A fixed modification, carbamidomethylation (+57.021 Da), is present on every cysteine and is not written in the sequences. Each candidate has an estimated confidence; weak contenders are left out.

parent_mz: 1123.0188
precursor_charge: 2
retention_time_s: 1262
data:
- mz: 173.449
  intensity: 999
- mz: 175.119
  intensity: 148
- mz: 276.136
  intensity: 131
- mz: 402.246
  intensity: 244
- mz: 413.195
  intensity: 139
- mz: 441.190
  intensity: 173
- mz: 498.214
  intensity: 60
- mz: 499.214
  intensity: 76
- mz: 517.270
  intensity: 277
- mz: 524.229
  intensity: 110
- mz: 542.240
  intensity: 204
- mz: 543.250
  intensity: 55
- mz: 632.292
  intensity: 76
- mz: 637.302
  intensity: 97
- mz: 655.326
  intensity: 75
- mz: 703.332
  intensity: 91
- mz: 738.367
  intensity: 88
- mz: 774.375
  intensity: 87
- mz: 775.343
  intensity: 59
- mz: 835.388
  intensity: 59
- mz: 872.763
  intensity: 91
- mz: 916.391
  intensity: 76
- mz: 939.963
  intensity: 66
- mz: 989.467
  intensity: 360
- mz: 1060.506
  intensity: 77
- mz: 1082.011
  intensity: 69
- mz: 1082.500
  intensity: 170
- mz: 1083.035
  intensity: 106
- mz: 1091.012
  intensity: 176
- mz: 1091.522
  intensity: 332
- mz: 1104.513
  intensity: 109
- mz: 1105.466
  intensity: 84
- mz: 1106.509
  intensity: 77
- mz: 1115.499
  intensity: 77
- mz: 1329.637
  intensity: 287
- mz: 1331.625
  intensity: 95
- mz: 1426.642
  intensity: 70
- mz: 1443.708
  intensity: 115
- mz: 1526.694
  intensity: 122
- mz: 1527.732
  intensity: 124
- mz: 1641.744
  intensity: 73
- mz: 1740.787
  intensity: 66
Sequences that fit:
#1 [+26.0157]-NYHTLM[+15.9949]NPKDSQAADDQVR (85%)
PTMs: an acetaldehyde adduct on the N-terminus and oxidation on M6 | Error: +0.0 ppm | Matched intensity: 47% | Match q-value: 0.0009 | Species: Fusobacterium nucleatum | Measured neutral mass: 2244.023 Da | Residues whose order the peaks leave open: N1-H3, P8-K9, S11-Q12, Q17-V18
Matched peaks: y1 at 175.119, y3 at 402.246, y4 at 517.270, y5 at 632.292, y6 at 703.332, y7 at 774.375, y9 at 989.467, y10 at 1104.513, y12 at 1329.637, y13 at 1443.708, b3 at 441.190, b4 at 542.240, b5 at 655.326, b7 at 916.391, y13-NH3 at 1426.642, b4-H2O at 524.229, b5-H2O at 637.302, a2 at 276.136, a3 at 413.195

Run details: Sample source (organism): Fusobacterium nucleatum subsp. nucleatum ATCC 23726. The sample: strain: ATCC 23726. The peptides come from proteins digested with trypsin. Mass spectrometer: Orbitrap Fusion. Fragmentation method: HCD.